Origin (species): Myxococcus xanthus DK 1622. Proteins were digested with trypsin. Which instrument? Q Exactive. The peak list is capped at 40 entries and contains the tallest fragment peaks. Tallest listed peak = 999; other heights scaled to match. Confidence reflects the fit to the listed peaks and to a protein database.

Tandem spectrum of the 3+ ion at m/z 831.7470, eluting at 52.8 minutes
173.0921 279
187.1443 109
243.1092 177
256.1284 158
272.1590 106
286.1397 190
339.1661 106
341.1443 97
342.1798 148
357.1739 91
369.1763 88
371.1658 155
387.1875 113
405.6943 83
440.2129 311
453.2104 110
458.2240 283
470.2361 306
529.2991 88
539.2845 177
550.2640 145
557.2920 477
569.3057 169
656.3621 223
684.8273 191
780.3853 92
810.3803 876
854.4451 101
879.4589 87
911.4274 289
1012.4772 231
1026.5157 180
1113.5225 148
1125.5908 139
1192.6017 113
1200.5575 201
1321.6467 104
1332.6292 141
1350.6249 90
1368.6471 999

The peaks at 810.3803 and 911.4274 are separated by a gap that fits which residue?
Gap of 101.0471 observed, consistent with residue mass 101.0477 for threonine (T).

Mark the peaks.
1368.6471 y13 | 810.3803 y7 | 557.2920 b6 | 440.2129 b5-H2O | 911.4274 y8 | 458.2240 b5 | 173.0921 b2 | 1012.4772 y9 | 656.3621 b7 | 1200.5575 y11 | 684.8273 y13(2+) | 286.1397 int(AVD) | 1026.5157 b11 | 243.1092 int(GGQ) | 539.2845 b6-H2O | 256.1284 int(PAS) | 371.1658 int(GGQQ) | 342.1798 int(VGGQ) | 1113.5225 y10 | 550.2640 y5 | 1125.5908 b12 | 387.1875 b4 | 272.1590 b3 | 357.1739 int(AVDA) | 1350.6249 y13-H2O | 369.1763 b4-H2O | 529.2991 a6 | 405.6943 y7(2+)

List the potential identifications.
TAVDAVVGGQQVPASTTTPYGC[Carbamidomethyl]SVK (0.99)

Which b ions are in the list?
b2, b3, b4, b5, b6, b7, b11 and b12.